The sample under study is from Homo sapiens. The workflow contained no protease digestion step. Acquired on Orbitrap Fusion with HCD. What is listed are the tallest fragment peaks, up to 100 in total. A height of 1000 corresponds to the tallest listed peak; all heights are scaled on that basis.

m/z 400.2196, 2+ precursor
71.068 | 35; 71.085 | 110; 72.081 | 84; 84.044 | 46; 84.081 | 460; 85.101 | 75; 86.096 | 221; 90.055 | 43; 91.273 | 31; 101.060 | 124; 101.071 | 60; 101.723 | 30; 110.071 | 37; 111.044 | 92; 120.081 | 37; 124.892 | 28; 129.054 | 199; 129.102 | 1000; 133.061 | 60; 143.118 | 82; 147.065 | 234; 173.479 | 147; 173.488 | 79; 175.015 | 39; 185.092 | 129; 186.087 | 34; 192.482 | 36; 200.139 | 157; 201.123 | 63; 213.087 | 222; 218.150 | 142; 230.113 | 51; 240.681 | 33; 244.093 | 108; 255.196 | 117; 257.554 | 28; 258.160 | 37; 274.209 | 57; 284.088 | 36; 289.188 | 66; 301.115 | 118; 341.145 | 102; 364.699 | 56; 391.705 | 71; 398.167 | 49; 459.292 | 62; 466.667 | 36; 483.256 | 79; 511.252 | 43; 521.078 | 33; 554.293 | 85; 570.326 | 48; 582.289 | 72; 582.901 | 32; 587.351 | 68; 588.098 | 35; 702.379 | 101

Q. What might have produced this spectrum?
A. PDQGIAKA - very high, 99%

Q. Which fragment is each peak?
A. [(90.06, "y1"), (218.15, "y2"), (289.19, "y3"), (459.29, "y5"), (587.35, "y6"), (702.38, "y7"), (213.09, "b2"), (341.15, "b3"), (398.17, "b4"), (511.25, "b5"), (582.29, "b6"), (200.14, "y2-H2O"), (201.12, "y2-NH3"), (570.33, "y6-NH3"), (185.09, "a2"), (483.26, "a5"), (554.29, "a6"), (391.71, "prec-NH3++"), (301.12, "int. DQG"), (84.04, "immonium Q-NH3"), (84.08, "immonium K-NH3"), (86.10, "immonium L/I"), (101.07, "immonium Q")]

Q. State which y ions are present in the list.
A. y1, y2, y3, y5, y6 and y7.

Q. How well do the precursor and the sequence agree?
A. Referenced to the computed m/z of 400.2191, the error is +1.3 ppm.

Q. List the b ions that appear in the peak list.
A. b2, b3, b4, b5 and b6.

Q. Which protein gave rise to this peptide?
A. Immunoglobulin-binding protein 1 family member C (IGBP1C, A0A1W2PR95), residues 283 to 290; it is shared, with other genes numbering 1.